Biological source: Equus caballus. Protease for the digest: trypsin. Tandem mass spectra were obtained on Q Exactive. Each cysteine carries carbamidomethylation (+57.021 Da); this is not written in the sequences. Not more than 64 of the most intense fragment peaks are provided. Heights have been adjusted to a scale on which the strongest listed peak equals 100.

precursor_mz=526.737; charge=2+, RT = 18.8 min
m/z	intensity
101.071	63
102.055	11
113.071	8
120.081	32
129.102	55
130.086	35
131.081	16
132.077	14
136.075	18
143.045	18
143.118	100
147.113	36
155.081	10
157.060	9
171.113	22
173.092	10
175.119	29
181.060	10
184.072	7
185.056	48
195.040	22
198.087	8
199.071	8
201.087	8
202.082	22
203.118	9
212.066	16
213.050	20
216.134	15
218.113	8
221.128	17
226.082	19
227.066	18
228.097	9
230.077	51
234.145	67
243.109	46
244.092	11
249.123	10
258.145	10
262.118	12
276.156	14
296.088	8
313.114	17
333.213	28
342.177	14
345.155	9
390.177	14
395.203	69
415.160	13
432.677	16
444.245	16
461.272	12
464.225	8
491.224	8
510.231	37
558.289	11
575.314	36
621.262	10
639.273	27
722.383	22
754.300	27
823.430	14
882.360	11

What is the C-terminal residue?
The residue is arginine (R).

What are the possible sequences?
1. GLQDEDGYR, probability 0.99

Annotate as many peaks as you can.
ion	m/z
a2	143.118
y3	395.203
Imm-Q	101.071
y4	510.231
y1	175.119
y6	754.300
y5	639.273
b2	171.113
Imm-Y	136.075
y7-18^2	432.677
y7	882.360
Imm-E	102.055
y5-18	621.262

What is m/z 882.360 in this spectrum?
The peak at m/z 882.360 is assigned to y7, which represents the last 7 residues (QDEDGYR), charge 1+.

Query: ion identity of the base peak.
You are looking at a2 at m/z 143.118, which corresponds to the first 2 residues (GL), charge 1+, minus CO.

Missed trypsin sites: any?
Count: 0.

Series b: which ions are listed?
b2.